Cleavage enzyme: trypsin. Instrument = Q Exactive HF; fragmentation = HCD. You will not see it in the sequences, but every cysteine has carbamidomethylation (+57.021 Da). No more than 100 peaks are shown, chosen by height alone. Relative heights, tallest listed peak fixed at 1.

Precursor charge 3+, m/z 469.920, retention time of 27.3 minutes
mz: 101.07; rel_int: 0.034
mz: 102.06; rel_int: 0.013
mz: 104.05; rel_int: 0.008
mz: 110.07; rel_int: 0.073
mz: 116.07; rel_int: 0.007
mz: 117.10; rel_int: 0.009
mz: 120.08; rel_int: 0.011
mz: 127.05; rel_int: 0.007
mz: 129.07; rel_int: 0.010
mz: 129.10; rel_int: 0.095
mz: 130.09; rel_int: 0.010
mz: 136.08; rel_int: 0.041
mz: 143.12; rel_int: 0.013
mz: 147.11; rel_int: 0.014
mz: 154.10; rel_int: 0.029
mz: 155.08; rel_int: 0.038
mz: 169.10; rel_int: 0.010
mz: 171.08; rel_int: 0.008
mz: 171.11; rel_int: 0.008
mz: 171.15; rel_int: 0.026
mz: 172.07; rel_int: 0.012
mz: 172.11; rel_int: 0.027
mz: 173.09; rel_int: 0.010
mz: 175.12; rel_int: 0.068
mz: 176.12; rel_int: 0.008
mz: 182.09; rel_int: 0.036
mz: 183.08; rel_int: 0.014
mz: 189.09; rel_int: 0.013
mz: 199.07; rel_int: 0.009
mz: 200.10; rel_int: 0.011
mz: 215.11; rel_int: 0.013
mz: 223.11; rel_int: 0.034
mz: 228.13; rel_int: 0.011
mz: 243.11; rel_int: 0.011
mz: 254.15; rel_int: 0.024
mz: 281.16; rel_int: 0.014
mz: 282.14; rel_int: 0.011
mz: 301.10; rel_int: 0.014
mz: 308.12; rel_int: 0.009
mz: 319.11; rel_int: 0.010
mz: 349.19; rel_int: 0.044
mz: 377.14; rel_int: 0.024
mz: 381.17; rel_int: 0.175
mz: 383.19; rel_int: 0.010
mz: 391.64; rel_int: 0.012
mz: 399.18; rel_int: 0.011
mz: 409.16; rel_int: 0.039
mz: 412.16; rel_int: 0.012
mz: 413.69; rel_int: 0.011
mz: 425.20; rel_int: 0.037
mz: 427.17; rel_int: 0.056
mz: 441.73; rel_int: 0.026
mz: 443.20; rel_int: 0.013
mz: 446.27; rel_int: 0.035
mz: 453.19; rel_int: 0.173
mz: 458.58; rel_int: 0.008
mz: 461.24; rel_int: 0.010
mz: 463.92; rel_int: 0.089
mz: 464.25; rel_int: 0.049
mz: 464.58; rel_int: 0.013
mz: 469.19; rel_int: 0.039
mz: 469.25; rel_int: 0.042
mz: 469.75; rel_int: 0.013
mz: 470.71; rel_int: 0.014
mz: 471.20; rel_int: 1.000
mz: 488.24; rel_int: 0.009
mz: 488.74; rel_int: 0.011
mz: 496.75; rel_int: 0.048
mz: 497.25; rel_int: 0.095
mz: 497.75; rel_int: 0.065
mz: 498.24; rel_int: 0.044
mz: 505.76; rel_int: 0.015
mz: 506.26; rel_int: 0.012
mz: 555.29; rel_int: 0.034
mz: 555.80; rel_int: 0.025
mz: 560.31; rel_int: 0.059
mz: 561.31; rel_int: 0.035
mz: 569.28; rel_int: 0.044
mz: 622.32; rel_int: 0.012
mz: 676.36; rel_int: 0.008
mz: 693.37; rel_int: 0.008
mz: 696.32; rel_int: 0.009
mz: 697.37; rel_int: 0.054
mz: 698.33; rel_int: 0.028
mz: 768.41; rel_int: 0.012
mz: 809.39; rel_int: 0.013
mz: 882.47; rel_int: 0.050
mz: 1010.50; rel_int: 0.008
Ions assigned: [(101.07, "a1"), (110.07, "immonium H"), (143.12, "int(AV-CO)"), (171.11, "int(AV)"), (172.11, "a2"), (175.12, "y1"), (176.12, "y1 isotope"), (182.09, "b2-H2O"), (183.08, "b2-NH3"), (200.10, "b2"), (215.11, "int(QN-CO)"), (228.13, "int(VQ)"), (243.11, "int(QN)"), (281.16, "b3-H2O"), (282.14, "b3-NH3"), (349.19, "y6 2+"), (441.73, "y8 2+"), (446.27, "y4"), (463.92, "parent-H2O 3+"), (464.25, "parent-H2O 3+ isotope"), (496.75, "y9-H2O 2+"), (497.25, "y9-NH3 2+"), (497.75, "y9-NH3 2+ isotope"), (505.76, "y9 2+"), (506.26, "y9 2+ isotope"), (555.29, "y10 2+"), (555.80, "y10 2+ isotope"), (560.31, "y5"), (622.32, "b6-H2O"), (693.37, "b7-H2O"), (697.37, "y6"), (768.41, "y7"), (882.47, "y8"), (1010.50, "y9")]
Peptide call: QAVVQNAHNSALR
Match probability: 99%
Mods: none | Chemical formula: C58H98N22O19 | Theoretical neutral mass: 1406.7379 Da | Intensity explained: 31% | Bond coverage: 9 of 12 | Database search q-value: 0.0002